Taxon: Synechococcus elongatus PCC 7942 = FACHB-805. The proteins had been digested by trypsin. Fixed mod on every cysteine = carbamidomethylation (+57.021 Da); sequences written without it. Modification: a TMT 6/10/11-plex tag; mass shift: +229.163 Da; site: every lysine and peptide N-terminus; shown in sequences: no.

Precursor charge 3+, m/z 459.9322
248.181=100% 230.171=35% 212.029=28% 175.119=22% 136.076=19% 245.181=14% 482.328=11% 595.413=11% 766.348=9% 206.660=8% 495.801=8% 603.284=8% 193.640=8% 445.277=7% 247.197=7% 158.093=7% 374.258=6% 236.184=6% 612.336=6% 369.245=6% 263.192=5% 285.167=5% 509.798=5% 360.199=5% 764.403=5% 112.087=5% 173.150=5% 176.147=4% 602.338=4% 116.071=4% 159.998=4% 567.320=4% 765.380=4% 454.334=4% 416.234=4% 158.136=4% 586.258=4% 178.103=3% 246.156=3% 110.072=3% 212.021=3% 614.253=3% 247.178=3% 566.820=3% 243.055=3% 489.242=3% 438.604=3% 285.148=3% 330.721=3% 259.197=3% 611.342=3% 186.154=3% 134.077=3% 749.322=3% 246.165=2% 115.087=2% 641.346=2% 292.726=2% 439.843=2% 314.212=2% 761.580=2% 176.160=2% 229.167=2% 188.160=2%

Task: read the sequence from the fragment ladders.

A neutral mass of 1376.775 Da follows from the precursor at m/z 459.9322 with charge 3+.

y ladder (C-terminus first), start = water + proton (19.018):
y1 175.119: +156.101 = R
y2 246.156: +71.037 = A
y3 360.199: +114.043 = N
y4 489.242: +129.043 = E
y5 603.284: +114.042 = N
y6 766.348: +163.064 = Y
MH+ - last y ion: 611.43 = a gap (residues unknown)

The steps fix <611.43>YNENAR, where a mass stands for residues that they leave open.

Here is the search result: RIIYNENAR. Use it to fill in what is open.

(+229.16)-RII accounts for the 611.43 gap (calc. 611.432).
The peptide's calculated mass is 1376.773 Da.

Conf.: almost certain
Ions assigned: 112.087 is imm(R-NH3) | 136.076 is imm(Y) | 158.093 is y1-NH3 | 175.119 is y1 | 193.640 is b1^2 | 230.171 is intact tag | 246.156 is y2 | 360.199 is y3 | 445.277 is b5^2 | 482.328 is b2-NH3 | 489.242 is y4 | 509.798 is b6^2 | 566.820 is b7^2 | 567.320 is b7^2 M+1 | 586.258 is y5-NH3 | 595.413 is b3-NH3 | 602.338 is b8^2 | 603.284 is y5 | 749.322 is y6-NH3 | 766.348 is y6